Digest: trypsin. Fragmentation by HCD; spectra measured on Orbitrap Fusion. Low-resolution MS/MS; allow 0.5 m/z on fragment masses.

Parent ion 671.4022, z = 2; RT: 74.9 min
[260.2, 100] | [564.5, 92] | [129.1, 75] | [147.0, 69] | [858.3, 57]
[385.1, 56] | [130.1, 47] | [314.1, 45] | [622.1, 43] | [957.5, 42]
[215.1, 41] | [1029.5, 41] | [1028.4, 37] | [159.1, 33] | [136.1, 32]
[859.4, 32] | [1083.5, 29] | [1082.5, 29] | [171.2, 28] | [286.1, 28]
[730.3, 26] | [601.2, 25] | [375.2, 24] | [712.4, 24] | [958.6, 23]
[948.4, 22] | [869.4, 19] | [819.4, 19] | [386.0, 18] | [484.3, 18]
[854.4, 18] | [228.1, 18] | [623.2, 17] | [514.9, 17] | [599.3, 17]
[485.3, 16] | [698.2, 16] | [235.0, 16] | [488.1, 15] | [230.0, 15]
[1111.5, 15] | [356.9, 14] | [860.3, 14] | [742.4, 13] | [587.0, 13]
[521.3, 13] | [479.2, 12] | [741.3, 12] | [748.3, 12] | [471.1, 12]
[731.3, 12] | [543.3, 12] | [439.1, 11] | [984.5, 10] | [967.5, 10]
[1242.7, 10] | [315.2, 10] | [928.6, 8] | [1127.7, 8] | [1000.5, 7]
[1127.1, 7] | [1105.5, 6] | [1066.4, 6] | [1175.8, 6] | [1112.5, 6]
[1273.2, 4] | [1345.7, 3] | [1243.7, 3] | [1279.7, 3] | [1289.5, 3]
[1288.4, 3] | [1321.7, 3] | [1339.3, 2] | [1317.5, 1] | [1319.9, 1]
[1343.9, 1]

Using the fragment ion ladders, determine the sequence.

The precursor at m/z 671.4022 with charge 2+ has a neutral mass of 1340.790 Da.

The y ions, taken from the C-terminus, build up from water plus a proton (19.018):
y1 147.0: +128.0 = K/Q
y2 260.2: +113.2 = L/I
y3 375.2: +115.0 = D
y4 488.1: +112.9 = L/I
y5 601.2: +113.1 = L/I
y6 730.3: +129.1 = E
y7 858.3: +128.0 = K/Q
y8 957.5: +99.2 = V
y9 1028.4: +70.9 = A
y10 1127.7: +99.3 = V
y11 1242.7: +115.0 = D
Final y -> MH+: 99.1 = V

The b series is read from the N-terminus and starts from a proton (1.007):
b2 215.1: +214.1 = a gap consistent with D + V, or L/I + T
b3 314.1: +99.0 = V
b4 385.1: +71.0 = A
b5 484.3: +99.2 = V
b7 741.3: +257.0 = a gap consistent with A + W, or E + K/Q, or R + T
b8 854.4: +113.1 = L/I
b9 967.5: +113.1 = L/I
b10 1082.5: +115.0 = D
MH+ minus water minus the last b ion: 241.3 = a gap consistent with K/Q + L/I

Spectrum assigned to VDVAVKELLDLK (calc. 1340.792 Da). Telling L from I or K from Q takes more than these masses.

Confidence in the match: 0.99
Peaks accounted for: y1-H2O at 129.1, y1 at 147.0, b2 at 215.1, y2 at 260.2, a3 at 286.1, b3 at 314.1, y3 at 375.2, b4 at 385.1, b4 isotope at 386.0, y8^2+ at 479.2, b5 at 484.3, y4 at 488.1, y9^2+ at 514.9, y10^2+ at 564.5, y5 at 601.2, y11^2+ at 622.1, y6-H2O at 712.4, y6 at 730.3, y6 isotope at 731.3, b7 at 741.3, b8 at 854.4, y7 at 858.3, y7 isotope at 859.4, y8 at 957.5, y8 isotope at 958.6, b9 at 967.5, y9 at 1028.4, b10 at 1082.5, y10 at 1127.7, y11 at 1242.7, y11 isotope at 1243.7